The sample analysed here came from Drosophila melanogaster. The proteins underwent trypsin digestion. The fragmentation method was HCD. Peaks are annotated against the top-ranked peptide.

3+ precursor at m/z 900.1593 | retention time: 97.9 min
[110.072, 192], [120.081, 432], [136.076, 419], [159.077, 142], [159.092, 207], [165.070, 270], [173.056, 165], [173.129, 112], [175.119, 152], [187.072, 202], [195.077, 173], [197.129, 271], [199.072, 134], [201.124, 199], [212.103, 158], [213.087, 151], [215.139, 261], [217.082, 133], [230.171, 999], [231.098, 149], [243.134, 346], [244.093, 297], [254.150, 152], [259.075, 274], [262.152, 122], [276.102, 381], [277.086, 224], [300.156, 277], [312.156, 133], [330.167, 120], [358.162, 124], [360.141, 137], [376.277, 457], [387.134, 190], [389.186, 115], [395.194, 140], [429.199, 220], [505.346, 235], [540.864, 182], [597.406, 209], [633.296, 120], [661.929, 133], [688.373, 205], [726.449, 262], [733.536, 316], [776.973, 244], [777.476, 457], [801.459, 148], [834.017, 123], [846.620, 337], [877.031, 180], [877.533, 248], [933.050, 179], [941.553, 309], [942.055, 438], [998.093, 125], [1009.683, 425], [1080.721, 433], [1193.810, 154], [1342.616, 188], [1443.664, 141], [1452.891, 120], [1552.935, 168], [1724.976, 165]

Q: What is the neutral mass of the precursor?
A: First m/z − 1.00728, then × 3: 2697.456 Da.

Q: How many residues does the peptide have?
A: 19 residues in total.

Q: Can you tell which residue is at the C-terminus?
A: Lysine [K].

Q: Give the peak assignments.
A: 376.277 [y1], 733.536 [y2], 846.620 [y3], 1009.683 [y4], 505.346 [y4 2+], 1080.721 [y5], 540.864 [y5 2+], 1193.810 [y6], 597.406 [y6 2+], 661.929 [y7 2+], 726.449 [y8 2+], 1552.935 [y9], 776.973 [y9 2+], 877.031 [y11 2+], 941.553 [y12 2+], 998.093 [y13 2+], 187.072 [b2], 300.156 [b3], 429.199 [b4], 159.077 [a2], 312.156 [int. IES-H2O], 330.167 [int. IES], 358.162 [int. DLE], 360.141 [int. TEE], 389.186 [int. M[Oxidation]QI], 136.076 [imm(Y)], 230.171 [intact tag], 777.476 [y9 2+ isotope], 877.533 [y11 2+ isotope], 942.055 [y12 2+ isotope]

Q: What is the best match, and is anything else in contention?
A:
1) ADLEM[Oxidation]QIESLTEELAYLK[TMT6plex]K[TMT6plex]: 99%